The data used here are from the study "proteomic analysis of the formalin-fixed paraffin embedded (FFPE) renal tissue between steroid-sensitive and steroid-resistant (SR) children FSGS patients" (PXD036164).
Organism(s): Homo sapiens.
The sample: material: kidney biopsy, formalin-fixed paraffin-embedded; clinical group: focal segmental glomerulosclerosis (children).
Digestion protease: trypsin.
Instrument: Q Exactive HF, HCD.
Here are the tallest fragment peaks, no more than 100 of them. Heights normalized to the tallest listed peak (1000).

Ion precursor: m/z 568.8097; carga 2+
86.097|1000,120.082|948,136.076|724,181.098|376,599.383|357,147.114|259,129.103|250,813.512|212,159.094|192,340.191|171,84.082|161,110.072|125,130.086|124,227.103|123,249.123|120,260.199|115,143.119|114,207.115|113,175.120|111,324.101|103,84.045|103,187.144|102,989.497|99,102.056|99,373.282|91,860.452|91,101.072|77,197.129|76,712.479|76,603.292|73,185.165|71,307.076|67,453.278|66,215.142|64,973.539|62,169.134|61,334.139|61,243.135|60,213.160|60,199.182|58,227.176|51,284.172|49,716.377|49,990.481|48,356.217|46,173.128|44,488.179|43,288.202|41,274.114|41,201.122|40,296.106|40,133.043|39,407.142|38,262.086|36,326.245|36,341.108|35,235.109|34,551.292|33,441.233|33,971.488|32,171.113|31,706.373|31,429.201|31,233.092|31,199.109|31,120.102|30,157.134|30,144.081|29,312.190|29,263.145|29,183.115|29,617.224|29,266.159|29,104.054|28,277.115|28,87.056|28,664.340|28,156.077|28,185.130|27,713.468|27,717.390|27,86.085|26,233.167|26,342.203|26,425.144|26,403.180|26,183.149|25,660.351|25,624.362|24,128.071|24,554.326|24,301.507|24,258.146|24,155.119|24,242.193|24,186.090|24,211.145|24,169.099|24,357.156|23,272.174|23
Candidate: YC(cam)TLPEILK (very high)
Chemical formula: C52H85N11O15S; Calculated monoisotopic mass: 1135.5947 Da; Precursor mass error: +8.9 ppm; Explained intensity: 43%; Bonds covered: 7 of 8; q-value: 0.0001; Neutral mass: 1135.605 Da
Matched peaks: 86.097 immonium L/I, 136.076 immonium Y, 599.383 y5, 147.114 y1, 129.103 y1-H2O, 813.512 y7, 84.082 immonium K-NH3, 130.086 y1-NH3, 260.199 y2, 324.101 b2, 84.045 immonium E-H2O, 102.056 immonium E, 373.282 y3, 973.539 y8, 990.481 b8, 356.217 int. EIL, 296.106 a2, 133.043 immonium C(cam), 407.142 b3-H2O, 441.233 int. TLPE, 425.144 b3